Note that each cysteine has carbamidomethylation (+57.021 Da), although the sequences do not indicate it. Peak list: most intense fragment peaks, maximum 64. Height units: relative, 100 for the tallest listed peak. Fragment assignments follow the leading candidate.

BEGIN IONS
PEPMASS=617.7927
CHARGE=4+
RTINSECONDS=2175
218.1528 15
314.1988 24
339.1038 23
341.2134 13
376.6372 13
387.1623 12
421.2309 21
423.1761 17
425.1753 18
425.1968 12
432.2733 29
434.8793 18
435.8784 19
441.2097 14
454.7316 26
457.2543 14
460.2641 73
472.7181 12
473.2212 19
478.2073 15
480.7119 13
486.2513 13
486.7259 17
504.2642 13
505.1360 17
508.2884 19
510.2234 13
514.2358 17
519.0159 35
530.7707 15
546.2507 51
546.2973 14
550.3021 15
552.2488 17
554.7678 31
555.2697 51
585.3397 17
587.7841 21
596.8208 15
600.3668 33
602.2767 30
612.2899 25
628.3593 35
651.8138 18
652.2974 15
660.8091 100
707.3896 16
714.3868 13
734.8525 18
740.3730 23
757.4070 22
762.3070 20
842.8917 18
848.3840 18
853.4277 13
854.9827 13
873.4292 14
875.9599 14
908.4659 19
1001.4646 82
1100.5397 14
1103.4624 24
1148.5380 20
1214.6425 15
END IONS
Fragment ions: 660.8091 [y12 2+]; 1001.4646 [b8]; 460.2641 [b3]; 546.2507 [y10-NH3 2+]; 628.3593 [b5]; 600.3668 [a5]; 554.7678 [y10 2+]; 432.2733 [a3]; 612.2899 [y11 2+]; 740.3730 [b6-NH3]; 757.4070 [b6]; 1148.5380 [b9]; 651.8138 [y12-H2O 2+]; 423.1761 [int GHNN]; 218.1528 [y2]; 652.2974 [y12-NH3 2+]; 486.2513 [y4]
Ranked matches:
1. [Carbamyl]-LRFPAEDEFPDLSGHNNHMAK, probability 0.35
2. other, probability 0.65
Measured neutral mass: 2467.142 Da

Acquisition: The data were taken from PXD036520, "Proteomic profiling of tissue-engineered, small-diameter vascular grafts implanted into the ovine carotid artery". The biological source of the sample is Ovis aries. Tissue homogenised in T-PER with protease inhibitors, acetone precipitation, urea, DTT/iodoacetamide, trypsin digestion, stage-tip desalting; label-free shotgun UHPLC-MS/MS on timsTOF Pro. The digestion used trypsin. MS instrument: timsTOF Pro.